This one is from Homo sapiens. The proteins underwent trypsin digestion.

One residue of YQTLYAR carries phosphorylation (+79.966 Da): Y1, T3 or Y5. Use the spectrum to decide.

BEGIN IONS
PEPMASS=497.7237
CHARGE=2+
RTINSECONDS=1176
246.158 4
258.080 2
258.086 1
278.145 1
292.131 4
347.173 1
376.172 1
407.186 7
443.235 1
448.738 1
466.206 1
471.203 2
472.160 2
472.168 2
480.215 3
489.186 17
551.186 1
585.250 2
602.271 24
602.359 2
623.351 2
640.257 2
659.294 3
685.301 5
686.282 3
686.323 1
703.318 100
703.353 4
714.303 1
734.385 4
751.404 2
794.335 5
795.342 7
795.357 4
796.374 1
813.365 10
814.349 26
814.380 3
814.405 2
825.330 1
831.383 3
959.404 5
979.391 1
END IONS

Answer: Y5 (YQTLY[+79.9663]AR). What is seen for y3 at 489.186 and y4 at 602.271 fits Y5 and does not fit T3. The fragment evidence, y3 at 489.186, y4 at 602.271 and y5 at 703.318, agrees with Y5 but not with Y1.

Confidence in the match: almost certain
Annotated peaks:
mz,ion
246.158,y2
292.131,b2
407.186,y6-H2O^2+
448.738,precursor-H3PO4^2+
472.160,y3-NH3
489.186,y3
585.250,y4-NH3
602.271,y4
685.301,y5-H2O
686.282,y5-NH3
703.318,y5
813.365,y6-H2O
814.349,y6-NH3
831.383,y6